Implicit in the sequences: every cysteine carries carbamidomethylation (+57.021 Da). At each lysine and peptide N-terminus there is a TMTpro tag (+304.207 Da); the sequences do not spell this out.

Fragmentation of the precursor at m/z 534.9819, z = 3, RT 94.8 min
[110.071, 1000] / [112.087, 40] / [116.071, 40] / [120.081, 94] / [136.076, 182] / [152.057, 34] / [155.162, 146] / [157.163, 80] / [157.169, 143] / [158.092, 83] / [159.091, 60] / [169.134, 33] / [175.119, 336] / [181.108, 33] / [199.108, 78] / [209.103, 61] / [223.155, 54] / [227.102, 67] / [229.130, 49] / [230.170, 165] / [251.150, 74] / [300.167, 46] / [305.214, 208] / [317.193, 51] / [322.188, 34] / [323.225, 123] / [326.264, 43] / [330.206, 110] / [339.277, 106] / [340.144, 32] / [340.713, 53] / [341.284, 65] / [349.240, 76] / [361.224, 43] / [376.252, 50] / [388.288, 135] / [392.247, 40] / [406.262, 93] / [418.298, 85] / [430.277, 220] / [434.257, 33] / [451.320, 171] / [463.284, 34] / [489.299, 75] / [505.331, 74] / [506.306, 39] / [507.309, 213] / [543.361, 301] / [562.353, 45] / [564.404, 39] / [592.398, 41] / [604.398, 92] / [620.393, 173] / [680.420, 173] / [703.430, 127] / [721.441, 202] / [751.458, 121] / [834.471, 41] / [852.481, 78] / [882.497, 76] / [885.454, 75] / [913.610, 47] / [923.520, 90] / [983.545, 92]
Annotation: 110.071 imm H; 175.119 y1; 543.361 y5; 430.277 y4; 507.309 b2; 305.214 tag ion; 721.441 b4; 620.393 b3; 680.420 y6; 703.430 b4-H2O; 751.458 y7; 406.262 b1; 983.545 y9; 923.520 b6; 158.092 y1-NH3; 852.481 b5; 882.497 y8; 489.299 b2-H2O; 251.150 internal HL; 209.103 internal AH; 223.155 internal HL-CO; 340.713 y6^2; 317.193 y3; 229.130 y2-NH3; 300.167 y3-NH3; 592.398 a3; 834.471 b5-H2O; 112.087 imm R-NH3; 322.188 internal AHL; 181.108 internal AH-CO; 340.144 internal MAH
Assignment: TTITMAHLLAAR
Match probability: 99%
PTMs: only the fixed ones | Molecular formula: C64[13C]7H124N18[15N]2O19S | Monoisotopic mass: 1601.9248 Da | Precursor error: -0.6 ppm | Explained intensity: 62% | Protein: Protein FAM98B (FAM98B, Q52LJ0) | Location: 264-275 | Taxon: Homo sapiens

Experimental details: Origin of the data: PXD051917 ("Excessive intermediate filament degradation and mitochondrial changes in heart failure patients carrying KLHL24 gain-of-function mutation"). The sample was obtained from Homo sapiens. Proteolysis: trypsin. Peptides were fragmented with HCD and the spectra were recorded on Orbitrap Exploris 480.